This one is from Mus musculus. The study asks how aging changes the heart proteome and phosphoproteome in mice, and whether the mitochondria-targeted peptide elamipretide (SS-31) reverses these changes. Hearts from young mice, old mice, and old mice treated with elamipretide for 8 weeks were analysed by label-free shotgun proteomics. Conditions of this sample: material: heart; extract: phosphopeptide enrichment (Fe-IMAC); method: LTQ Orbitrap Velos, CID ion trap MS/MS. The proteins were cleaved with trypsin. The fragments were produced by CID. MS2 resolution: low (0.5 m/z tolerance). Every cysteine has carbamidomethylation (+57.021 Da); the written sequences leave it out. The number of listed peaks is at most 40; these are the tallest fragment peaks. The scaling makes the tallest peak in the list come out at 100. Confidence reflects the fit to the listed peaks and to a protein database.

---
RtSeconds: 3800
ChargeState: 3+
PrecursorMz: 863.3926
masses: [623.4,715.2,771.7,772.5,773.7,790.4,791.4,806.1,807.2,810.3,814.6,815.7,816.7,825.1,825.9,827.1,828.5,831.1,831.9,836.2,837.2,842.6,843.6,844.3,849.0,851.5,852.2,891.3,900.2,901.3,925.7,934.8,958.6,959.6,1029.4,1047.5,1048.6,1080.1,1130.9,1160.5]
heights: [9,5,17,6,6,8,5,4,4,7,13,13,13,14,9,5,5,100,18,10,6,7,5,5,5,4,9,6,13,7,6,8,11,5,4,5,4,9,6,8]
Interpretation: TARPFGIQSPGTSQIEQS[+79.9663]PM[+15.9949]M[+15.9949]GR
Probability: 90%
Mods: phosphorylation on S18, oxidation on M20 and oxidation on M21; Molecular formula: C104H171N32O39PS2; Calculated mass: 2587.1560 Da; Mass error: -0.0 ppm; Share of listed intensity explained: 51%; Backbone bonds with an ion: 6 of 22; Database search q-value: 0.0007; Protein match: Synaptopodin (Synpo, Q8CC35); Protein positions: 471-493; Organism: Mus musculus; Observed mass: 2587.156 Da; Stretches of unproven order: T1-S9, P10-Q14, P19-R23
Annotation:
623.4 y5
715.2 b14^2+
771.7 b15^2+
790.4 y6
791.4 y6 13C
831.1 precursor-H3PO4^3+
836.2 b16^2+
900.2 b17^2+
934.8 b18-H3PO4^2+
958.6 b9
1029.4 y8-H2O
1047.5 y8
1048.6 y8 13C
1160.5 y9